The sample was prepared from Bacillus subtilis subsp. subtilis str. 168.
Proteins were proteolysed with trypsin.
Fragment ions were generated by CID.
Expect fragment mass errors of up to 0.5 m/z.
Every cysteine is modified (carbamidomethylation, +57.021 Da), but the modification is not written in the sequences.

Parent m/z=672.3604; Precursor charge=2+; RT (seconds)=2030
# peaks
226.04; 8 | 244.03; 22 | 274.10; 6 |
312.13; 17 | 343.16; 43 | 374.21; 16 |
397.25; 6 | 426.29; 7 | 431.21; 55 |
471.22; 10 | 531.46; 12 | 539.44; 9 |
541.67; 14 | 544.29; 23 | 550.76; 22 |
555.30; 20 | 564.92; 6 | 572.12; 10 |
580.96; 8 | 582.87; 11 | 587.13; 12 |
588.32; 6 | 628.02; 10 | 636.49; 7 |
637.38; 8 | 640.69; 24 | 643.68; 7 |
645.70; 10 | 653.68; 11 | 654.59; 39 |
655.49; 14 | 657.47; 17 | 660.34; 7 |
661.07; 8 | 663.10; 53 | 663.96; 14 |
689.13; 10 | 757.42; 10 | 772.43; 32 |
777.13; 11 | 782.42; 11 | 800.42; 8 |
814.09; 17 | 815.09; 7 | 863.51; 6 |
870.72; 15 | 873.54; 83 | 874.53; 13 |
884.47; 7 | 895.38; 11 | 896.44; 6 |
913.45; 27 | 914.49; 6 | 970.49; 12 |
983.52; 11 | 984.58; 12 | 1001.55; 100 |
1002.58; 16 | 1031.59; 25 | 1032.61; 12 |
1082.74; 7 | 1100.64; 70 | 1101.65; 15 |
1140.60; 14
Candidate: no confident match
Neutral mass: 1342.706 Da